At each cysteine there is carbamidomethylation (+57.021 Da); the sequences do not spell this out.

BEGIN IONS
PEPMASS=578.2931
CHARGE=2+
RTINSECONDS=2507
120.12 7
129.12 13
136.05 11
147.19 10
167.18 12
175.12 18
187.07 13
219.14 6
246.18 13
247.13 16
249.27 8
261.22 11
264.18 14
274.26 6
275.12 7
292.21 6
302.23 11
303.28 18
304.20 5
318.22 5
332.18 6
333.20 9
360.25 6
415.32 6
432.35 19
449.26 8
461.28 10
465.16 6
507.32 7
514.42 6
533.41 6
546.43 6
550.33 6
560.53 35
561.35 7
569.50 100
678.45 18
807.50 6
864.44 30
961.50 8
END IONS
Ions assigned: 120.12 = F immonium; 136.05 = Y immonium; 175.12 = y1; 264.18 = a2; 274.26 = b2-H2O; 275.12 = b2-NH3; 292.21 = b2; 303.28 = y2; 332.18 = b3-NH3; 415.32 = y3-NH3; 432.35 = y3; 461.28 = b4-NH3; 514.42 = y8++; 569.50 = precursor-H2O++; 678.45 = y5; 807.50 = y6; 864.44 = y7
Sequence: QYGEVFEKR
Confidence: 99%
Alternative assignments: none
Modified residues: none; Theoretical neutral mass: 1154.5720 Da; Mass error: -0.3 ppm; Share of listed intensity explained: 56%; Bonds covered: 7 of 8; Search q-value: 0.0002; Order not fixed by the main ion series: V5-F6

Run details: The sample material stems from Salmonella phage SPN3US. The sample: material: cells; medium: M9CA medium with glucose. Digestion enzyme: trypsin. These spectra were measured on Orbitrap Fusion Lumos. Fragment tolerance: 0.5 m/z.